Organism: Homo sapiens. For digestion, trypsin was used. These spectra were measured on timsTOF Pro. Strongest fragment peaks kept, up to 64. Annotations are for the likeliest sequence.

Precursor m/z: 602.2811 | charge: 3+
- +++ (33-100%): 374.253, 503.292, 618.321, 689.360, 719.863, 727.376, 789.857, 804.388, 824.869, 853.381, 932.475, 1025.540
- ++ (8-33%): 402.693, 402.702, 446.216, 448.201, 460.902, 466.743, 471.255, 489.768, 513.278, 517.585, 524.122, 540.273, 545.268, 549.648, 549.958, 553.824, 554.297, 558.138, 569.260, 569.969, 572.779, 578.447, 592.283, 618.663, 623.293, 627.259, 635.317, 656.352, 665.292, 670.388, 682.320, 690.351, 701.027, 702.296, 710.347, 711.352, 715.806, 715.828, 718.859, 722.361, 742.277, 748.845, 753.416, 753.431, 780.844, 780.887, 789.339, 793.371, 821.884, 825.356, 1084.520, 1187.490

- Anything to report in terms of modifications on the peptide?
  Yes. Modification(s): oxidation on M6 and trioxidation on C8.

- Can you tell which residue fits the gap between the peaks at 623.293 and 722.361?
  Gap: 99.068 | Match: valine (V) | Residue mass: 99.068

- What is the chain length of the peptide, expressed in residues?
  16 residues long.

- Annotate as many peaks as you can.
  374.253,y3
503.292,y4
618.321,y5
689.360,y6
804.388,y7
402.693,y7²⁺
932.475,y8
466.743,y8²⁺
665.292,y11²⁺
715.806,y12²⁺
789.339,y13²⁺
824.869,y14²⁺
853.381,y15²⁺
569.260,y15³⁺
623.293,b6
722.361,b7
1187.490,b11
780.844,y13-NH3²⁺

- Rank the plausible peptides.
  VGAFTM[+15.9949]VC[+47.9847]KDADEAKR - 0.90